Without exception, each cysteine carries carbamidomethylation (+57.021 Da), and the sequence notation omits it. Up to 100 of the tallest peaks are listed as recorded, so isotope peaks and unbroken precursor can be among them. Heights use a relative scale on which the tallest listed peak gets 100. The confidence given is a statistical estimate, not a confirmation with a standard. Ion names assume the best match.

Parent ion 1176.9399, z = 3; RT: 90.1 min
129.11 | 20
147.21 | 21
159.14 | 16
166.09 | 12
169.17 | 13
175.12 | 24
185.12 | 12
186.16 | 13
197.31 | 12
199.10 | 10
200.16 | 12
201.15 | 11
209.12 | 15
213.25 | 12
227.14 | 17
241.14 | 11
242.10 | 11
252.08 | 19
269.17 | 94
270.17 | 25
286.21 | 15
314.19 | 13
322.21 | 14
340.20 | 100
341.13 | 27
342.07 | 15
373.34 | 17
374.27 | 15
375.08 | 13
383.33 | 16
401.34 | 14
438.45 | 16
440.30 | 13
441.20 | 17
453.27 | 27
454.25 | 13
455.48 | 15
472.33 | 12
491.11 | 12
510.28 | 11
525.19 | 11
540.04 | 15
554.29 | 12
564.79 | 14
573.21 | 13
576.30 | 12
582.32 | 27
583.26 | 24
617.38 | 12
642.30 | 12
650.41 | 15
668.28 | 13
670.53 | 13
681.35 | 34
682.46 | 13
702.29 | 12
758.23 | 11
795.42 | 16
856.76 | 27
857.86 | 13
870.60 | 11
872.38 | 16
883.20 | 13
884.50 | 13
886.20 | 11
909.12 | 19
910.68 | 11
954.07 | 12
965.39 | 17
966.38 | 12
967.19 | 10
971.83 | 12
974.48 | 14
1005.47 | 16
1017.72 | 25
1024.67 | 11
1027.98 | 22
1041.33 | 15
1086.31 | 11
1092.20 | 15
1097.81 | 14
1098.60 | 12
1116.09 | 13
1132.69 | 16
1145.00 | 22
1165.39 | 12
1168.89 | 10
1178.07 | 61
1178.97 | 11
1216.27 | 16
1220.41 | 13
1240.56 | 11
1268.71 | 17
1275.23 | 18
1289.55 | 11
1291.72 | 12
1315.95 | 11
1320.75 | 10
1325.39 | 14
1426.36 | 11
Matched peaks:
129.11 → y1-H2O
147.21 → y1
227.14 → b4(2+)
241.14 → a2
269.17 → b2
322.21 → b3-H2O
340.20 → b3
373.34 → y3
453.27 → b4
472.33 → y4
554.29 → a5
582.32 → b5
681.35 → b6
682.46 → b6 isotope
1168.89 → y21(2+)
Call: MHAIEVAETGGPEVLNYIERPEPSPGPGEVLIK
How sure: 90%
Elemental formula: C157H250N40O50S; Theoretical neutral mass: 3527.7970 Da; Error: +0.2 ppm; Intensity explained: 25%; Bonds covered: 9 of 32; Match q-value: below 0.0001; Taxon: Mycolicibacterium smegmatis

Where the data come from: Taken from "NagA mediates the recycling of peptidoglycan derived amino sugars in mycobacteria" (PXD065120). The sample under study is from Mycolicibacterium smegmatis. Experimental condition: material: whole cells; medium: Middlebrook 7H9; time: mid-exponential phase (OD600 0.8); genotype: wild type. The peptides result from digestion with trypsin. MS/MS acquired on Orbitrap Fusion. Fragment masses are of low resolution, good to about 0.5 m/z.